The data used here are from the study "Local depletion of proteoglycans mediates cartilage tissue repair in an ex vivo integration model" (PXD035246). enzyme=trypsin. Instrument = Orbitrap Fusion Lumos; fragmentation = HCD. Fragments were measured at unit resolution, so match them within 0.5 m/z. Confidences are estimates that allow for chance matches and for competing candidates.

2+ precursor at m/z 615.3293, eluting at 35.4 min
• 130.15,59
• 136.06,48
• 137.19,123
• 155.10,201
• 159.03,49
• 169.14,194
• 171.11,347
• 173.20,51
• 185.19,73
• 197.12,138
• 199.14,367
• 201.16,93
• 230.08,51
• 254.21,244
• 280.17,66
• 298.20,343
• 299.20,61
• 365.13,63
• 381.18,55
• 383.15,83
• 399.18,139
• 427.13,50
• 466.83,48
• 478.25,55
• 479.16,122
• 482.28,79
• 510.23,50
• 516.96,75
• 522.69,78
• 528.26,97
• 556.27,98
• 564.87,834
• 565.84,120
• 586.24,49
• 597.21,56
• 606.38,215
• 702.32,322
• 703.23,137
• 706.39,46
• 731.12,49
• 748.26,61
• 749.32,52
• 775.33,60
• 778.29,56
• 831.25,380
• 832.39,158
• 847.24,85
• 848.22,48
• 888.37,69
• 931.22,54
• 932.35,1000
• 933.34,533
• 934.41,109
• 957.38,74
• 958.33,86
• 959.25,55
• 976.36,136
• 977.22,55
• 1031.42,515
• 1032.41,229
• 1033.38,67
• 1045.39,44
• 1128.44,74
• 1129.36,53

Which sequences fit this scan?
- TPVTEGYVEVK[Label:13C(6)15N(2)] (confidence 99%)

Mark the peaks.
Imm-Y: 136.06
y1-H2O+: 137.19
y1+: 155.10
a2+: 171.11
b2+: 199.14
y2+: 254.21
b3-H2O+: 280.17
b3+: 298.20
y3-H2O+: 365.13
b4-H2O+: 381.18
y3+: 383.15
b4+: 399.18
y8++: 466.83
y4+: 482.28
b5-H2O+: 510.23
b5+: 528.26
y10++: 564.87
precursor-H2O++: 606.38
y6+: 702.32
y6+ 13C: 703.23
b7+: 748.26
y7+: 831.25
y7+ 13C: 832.39
b8+: 847.24
b8+ 13C: 848.22
y8+: 932.35
y8+ 13C: 933.34
b9-H2O+: 958.33
b9-H2O+ 13C: 959.25
b9+: 976.36
b9+ 13C: 977.22
y9+: 1031.42
y9+ 13C: 1032.41
y10+: 1128.44
y10+ 13C: 1129.36

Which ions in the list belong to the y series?
y1, y2, y3, y4, y6, y7, y8, y9 and y10.

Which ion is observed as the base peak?
m/z 932.35 corresponds to y8+, i.e. the last 8 residues (TEGYVEVK), charge 1+.

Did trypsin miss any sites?
There are none.

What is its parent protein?
Lysyl oxidase homolog (LOXL2, A0A8D0UAH5), residues 199 to 209; it is shared, with other genes numbering 7.